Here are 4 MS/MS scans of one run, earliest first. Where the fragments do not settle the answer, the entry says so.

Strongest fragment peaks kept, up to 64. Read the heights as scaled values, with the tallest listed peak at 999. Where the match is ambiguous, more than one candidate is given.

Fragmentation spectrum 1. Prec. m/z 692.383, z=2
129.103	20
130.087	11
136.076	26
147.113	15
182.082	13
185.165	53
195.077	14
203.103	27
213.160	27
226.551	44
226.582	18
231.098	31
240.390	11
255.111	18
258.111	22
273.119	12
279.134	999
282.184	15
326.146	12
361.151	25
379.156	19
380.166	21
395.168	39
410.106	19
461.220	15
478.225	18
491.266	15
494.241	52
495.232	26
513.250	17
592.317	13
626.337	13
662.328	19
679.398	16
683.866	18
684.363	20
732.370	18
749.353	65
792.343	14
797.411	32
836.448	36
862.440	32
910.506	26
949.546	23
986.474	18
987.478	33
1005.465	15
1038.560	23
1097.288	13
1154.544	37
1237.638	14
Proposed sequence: (+27.99)-RVELEAALQQAK (prob. 0.25); alternatively another sequence or form (prob. 0.75)
Peaks accounted for:
147.113,y1
797.411,b7
910.506,b8
1038.560,b9
1237.638,b11
129.103,y1-H2O
130.087,y1-NH3
683.866,prec-NH3++
684.363,prec-NH3++ iso1

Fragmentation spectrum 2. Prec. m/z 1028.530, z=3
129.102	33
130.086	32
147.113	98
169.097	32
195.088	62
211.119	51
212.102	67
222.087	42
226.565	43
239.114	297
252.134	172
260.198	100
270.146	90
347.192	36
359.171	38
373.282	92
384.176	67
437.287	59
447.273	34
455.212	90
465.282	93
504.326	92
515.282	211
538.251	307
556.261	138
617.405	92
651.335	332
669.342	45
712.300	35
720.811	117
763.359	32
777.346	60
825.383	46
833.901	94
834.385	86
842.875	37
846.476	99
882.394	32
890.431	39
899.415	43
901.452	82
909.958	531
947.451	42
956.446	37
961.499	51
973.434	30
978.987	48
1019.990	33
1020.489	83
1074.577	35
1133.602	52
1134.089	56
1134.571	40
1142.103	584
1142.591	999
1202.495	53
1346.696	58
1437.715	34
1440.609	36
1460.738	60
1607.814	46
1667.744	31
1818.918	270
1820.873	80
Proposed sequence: THPNFNGNTLDNDIMLIKLSSPATLNSR (prob. 0.50); alternatively another sequence or form (prob. 0.50)
Peaks accounted for:
239.114,b2
882.394,b8
1440.609,b13
720.811,b13++
777.346,b14++
842.875,b15++
899.415,b16++
1019.990,b18++
359.171,y3-NH3
712.300,b13-NH3++
1667.744,b15-NH3
947.451,b17-NH3++
211.119,a2

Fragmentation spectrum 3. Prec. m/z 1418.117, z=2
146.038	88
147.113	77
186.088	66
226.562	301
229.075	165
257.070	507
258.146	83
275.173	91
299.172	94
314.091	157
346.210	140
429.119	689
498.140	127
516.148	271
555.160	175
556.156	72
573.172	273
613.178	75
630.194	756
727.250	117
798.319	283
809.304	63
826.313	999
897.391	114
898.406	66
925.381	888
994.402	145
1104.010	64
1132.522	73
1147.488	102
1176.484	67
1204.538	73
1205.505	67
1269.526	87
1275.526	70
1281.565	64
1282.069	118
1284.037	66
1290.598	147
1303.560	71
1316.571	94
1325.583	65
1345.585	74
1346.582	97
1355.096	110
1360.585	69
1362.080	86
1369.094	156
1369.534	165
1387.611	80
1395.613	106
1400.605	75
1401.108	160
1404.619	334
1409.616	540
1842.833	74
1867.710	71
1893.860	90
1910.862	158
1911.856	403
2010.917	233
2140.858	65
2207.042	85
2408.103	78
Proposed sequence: AGGFGGGRSSCGFAGGYGGGFGGSYGGGFGGGR (prob. 0.60); alternatively another sequence or form (prob. 0.40)
Peaks accounted for:
1346.582,y16
1325.583,y30++
186.088,b3
994.402,b12
1269.526,b15
897.391,y10-NH3
1316.571,y30-H2O++
1345.585,y31-NH3++
1409.616,prec-NH3++

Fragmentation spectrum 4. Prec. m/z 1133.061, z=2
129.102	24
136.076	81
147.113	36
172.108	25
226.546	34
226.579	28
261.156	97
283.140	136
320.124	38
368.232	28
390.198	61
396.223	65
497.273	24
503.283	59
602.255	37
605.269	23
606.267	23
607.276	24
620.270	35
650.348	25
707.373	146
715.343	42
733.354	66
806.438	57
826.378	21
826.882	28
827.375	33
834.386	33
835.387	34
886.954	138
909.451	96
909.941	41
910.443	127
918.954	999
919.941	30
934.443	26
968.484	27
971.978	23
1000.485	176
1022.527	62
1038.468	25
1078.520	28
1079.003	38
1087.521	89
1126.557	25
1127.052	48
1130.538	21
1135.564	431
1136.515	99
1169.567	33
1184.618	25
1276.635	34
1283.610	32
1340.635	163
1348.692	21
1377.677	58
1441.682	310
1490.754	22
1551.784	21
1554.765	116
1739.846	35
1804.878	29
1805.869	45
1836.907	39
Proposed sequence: ASYPGKITNSMFC(+57.02)VGFLEGGK selected as M+2 (prob. 0.70); alternatively ASYPGKITN(+0.98)SMFC(+57.02)VGFLEGGK selected as M+1 (prob. 0.10); alternatively another sequence or form (prob. 0.20)
Either deamidation, or the instrument picked a heavier isotope.
Peaks accounted for (best match):
147.113,y1
261.156,y3
390.198,y4
503.283,y5
650.348,y6
707.373,y7
806.438,y8
129.102,y1-H2O
1087.521,y20-H2O++
136.076,imm Y

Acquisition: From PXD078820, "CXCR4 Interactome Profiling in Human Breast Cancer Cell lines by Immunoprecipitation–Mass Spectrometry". Species: Homo sapiens. The study maps proteins interacting with the chemokine receptor CXCR4 in human breast cancer cell lines by immunoprecipitation–mass spectrometry. CXCR4 pull-downs were done in MDA-MB-231 cells (control, wild-type CXCR4 overexpression, Δ242–248 CXCR4 overexpression) and HCC70 cells (control, wild-type CXCR4 overexpression), each with matched IgG control pull-downs. The digest was prepared with trypsin. Fragmentation: HCD; instrument: Q Exactive HF.